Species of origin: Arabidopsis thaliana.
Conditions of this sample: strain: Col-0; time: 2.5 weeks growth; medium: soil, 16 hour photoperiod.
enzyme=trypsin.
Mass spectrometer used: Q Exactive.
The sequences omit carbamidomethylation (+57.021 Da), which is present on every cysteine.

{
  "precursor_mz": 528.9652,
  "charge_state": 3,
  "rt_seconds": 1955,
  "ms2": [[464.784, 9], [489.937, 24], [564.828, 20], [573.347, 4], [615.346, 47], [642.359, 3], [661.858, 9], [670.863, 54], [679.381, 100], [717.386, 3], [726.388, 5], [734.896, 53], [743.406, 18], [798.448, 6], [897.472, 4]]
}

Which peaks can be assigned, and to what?
y4 573.347, y7(2+) 464.784, y9(2+) 564.828, y10(2+) 615.346, y11(2+) 679.381, y12(2+) 743.406, y6-NH3 798.448, y11-NH3(2+) 670.863, y12-NH3(2+) 734.896

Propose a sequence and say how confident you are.
1) VQQTAEILEEIRR (0.99)

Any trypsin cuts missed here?
The missed-cleavage count is 1, with no cut after R12.

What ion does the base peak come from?
The ion y11(2+) accounts for m/z 679.381: the last 11 residues (QTAEILEEIRR), charge 2+.

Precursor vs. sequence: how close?
Calc. m/z 528.9616, error +6.7 ppm.

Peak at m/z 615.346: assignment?
It is y10(2+) at m/z 615.346: the last 10 residues (TAEILEEIRR), charge 2+.